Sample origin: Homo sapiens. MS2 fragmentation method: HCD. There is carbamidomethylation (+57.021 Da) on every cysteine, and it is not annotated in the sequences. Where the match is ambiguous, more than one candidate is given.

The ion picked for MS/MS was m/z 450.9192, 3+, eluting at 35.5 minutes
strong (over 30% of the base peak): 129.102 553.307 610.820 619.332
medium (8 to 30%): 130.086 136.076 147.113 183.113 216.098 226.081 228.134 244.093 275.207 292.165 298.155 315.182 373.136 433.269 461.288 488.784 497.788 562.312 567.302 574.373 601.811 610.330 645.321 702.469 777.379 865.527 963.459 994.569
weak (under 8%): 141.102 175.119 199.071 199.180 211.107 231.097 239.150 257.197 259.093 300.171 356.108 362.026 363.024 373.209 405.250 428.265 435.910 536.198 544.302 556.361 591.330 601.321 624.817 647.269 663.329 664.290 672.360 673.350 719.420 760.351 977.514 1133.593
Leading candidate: INEEYKIWKK
How sure: 0.99
Modified residues: none
Neutral mass: 1349.736 Da
Order not shown by the fragments: none
What each peak is: [(129.102, "y1-H2O"), (130.086, "y1-NH3"), (136.076, "imm(Y)"), (147.113, "y1"), (211.107, "b2-NH3"), (216.098, "NE-CO internal"), (226.081, "NE-H2O internal"), (228.134, "b2"), (231.097, "EE-CO internal"), (244.093, "NE internal"), (257.197, "y2-H2O"), (259.093, "EE internal"), (275.207, "y2"), (292.165, "YK internal"), (300.171, "IW internal"), (315.182, "WK internal"), (373.136, "NEE internal"), (405.250, "YKI internal"), (428.265, "KIW internal"), (433.269, "y6++"), (461.288, "y3"), (488.784, "y7-H2O++"), (497.788, "y7++"), (536.198, "NEEY internal"), (553.307, "y8-H2O++"), (556.361, "y4-H2O"), (562.312, "y8++"), (574.373, "y4"), (591.330, "YKIW internal"), (610.330, "y9-H2O++"), (610.820, "y9-NH3++"), (619.332, "y9++"), (702.469, "y5"), (760.351, "b6-NH3"), (777.379, "b6"), (865.527, "y6"), (994.569, "y7")]